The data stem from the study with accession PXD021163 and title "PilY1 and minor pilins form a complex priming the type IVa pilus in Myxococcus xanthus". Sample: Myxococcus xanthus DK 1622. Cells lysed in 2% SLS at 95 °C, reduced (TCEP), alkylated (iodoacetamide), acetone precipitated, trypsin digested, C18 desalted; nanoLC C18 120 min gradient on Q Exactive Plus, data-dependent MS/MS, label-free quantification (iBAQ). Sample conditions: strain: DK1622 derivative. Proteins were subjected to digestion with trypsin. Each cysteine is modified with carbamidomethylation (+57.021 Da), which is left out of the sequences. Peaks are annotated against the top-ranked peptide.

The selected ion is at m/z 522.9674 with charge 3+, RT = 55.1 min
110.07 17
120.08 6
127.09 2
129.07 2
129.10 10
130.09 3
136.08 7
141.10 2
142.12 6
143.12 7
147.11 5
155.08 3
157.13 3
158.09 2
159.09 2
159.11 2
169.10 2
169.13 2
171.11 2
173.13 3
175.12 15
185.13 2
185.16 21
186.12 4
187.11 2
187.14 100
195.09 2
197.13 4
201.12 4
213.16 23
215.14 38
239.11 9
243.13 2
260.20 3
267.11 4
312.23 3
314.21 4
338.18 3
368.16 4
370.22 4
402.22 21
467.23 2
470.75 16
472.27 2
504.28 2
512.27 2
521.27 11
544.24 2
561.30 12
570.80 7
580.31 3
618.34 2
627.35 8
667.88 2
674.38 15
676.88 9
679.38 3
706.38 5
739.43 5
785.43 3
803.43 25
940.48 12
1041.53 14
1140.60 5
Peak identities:
175.12: y1 +R
504.28: y4 +TVE
561.30: y5 +G
674.38: y6 +L
803.43: y7 +E
402.22: y7²⁺
940.48: y8 +H
470.75: y8²⁺
1041.53: y9 +T
521.27: y9²⁺
1140.60: y10 +V
570.80: y10²⁺
627.35: y11²⁺ +L
676.88: y12²⁺ +V
215.14: b2 +TI
314.21: b3 +V
158.09: y1-NH3
512.27: y9-H2O²⁺
618.34: y11-H2O²⁺
667.88: y12-H2O²⁺
197.13: b2-H2O
187.14: a2
143.12: internal LG-CO
171.11: internal LG
173.13: internal VT-CO
185.16: internal IV-CO
201.12: internal VT
213.16: internal IV
239.11: internal TH
243.13: internal EL
267.11: internal HE
312.23: internal VLV
338.18: internal VTH
368.16: internal THE
467.23: internal VTHE
110.07: imm. H
ID: TIVLVTHELGTVER
Posterior probability: 0.99
Molecular formula: C69H119N19O22; Calculated monoisotopic mass: 1565.8777 Da; Mass error: +1.7 ppm; Matched intensity: 82%; Measured neutral mass: 1565.880 Da